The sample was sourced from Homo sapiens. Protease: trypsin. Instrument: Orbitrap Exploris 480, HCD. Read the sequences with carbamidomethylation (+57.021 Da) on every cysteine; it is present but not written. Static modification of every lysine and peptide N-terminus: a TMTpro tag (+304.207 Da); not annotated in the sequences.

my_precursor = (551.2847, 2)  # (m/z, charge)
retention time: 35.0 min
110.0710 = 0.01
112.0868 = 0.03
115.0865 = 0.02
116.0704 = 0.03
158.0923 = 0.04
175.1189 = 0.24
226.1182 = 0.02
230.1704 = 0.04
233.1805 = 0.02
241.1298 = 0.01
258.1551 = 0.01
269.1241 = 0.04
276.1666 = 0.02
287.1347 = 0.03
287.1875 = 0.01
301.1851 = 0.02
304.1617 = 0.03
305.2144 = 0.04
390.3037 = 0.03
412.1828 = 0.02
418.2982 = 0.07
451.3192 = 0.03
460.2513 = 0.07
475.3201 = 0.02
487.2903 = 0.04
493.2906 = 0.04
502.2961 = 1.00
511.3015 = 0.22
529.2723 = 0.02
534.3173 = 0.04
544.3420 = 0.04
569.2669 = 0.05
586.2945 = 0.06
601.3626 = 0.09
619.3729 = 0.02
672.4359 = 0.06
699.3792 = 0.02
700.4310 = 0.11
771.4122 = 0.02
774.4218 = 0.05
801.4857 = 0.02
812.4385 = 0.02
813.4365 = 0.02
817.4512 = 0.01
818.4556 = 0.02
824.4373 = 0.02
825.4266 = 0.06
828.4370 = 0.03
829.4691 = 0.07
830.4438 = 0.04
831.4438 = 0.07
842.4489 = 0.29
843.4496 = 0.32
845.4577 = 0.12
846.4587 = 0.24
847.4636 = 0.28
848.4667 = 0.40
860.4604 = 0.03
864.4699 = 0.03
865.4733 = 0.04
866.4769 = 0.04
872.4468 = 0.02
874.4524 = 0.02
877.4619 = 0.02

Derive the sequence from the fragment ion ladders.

For the precursor at m/z 551.2847 in charge state 2+, the neutral mass is 1100.555 Da.

The y ladder begins at 19.018 (water plus a proton) and is read from the C-terminus:
y1 175.1189: +156.1011 = R
y2 304.1617: +129.0428 = E
y? 460.2513: +156.0896 = a gap that may be R, or G + V (this step gives no order)
Step from the last y ion to MH+: 641.31 = a gap (residues unknown)

b ladder, read from the N-terminal end, beginning with a proton (1.007):
b1 418.2982: +417.2909 = L/I with the terminal +304.21
b2 475.3201: +57.0219 = G

Given the precursor mass, the b ion at 475.3201 and the y ion at 460.2513 break bonds that are 167.00 apart: S(+79.97)

Result: LGS[Phospho]<156.0896>ER, incomplete where a mass is shown. Mass does not tell L from I, so L stands for either.

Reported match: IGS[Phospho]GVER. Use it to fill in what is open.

The gap of 156.0896 is GV, calculated 156.090.
The peptide's calculated mass is 1100.555 Da.

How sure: 99%
Assignments: 175.1189 y1, 304.1617 y2, 460.2513 y4, 418.2982 b1, 475.3201 b2, 158.0923 y1-NH3, 287.1347 y2-NH3, 529.2723 y5-H3PO4, 586.2945 y6-H3PO4, 544.3420 b3-H3PO4, 601.3626 b4-H3PO4, 700.4310 b5-H3PO4, 829.4691 b6-H3PO4, 390.3037 a1, 502.2961 p-H3PO4++, 112.0868 imm. R-NH3, 305.2144 tag ion